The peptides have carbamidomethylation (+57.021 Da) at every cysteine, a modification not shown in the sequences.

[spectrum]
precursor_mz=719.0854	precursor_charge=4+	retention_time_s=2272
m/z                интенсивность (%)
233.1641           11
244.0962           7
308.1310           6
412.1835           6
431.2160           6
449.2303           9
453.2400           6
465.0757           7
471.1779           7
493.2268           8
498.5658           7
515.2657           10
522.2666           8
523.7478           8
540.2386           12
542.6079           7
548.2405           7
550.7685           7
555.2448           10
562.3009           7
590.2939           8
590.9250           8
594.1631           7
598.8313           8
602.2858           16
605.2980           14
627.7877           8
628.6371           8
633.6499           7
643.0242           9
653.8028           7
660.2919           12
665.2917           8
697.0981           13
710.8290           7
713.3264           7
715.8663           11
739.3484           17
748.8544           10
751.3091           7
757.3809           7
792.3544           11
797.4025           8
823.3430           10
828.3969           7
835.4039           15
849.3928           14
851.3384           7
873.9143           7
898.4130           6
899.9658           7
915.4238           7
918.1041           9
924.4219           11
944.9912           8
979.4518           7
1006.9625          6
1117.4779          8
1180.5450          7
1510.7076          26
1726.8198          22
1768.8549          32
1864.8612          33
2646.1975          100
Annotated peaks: 2646.1975 [y_23], 1510.7076 [y_14], 739.3484 [y_7], 602.2858 [y_6], 835.4039 [y_8-NH3], 605.2980 [y_12(2+)], 515.2657 [y_5], 915.4238 [b_8], 653.8028 [y_13-H2O(2+)], 898.4130 [y_16(2+)]
Best hit: NLTDADREYVWWDGAQTLHSPADGR
Confidence: 90%
Other possibilities: -
Modified residues: none | Elemental formula: C125H181N37O42 | Monoisotopic mass: 2872.3165 Da | Backbone bonds with an ion: 8 of 24 | Protein match: TonB-dependent receptor (CCNA_01859, A0A0H3C8C8) | Species: Caulobacter vibrioides

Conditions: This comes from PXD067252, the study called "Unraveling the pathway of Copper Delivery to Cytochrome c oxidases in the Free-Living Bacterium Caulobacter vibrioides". The sample material stems from Caulobacter vibrioides NA1000. Conditions of this sample: strain: NA1000; material: whole cells. Protein cleavage by trypsin. Instrument: timsTOF Pro.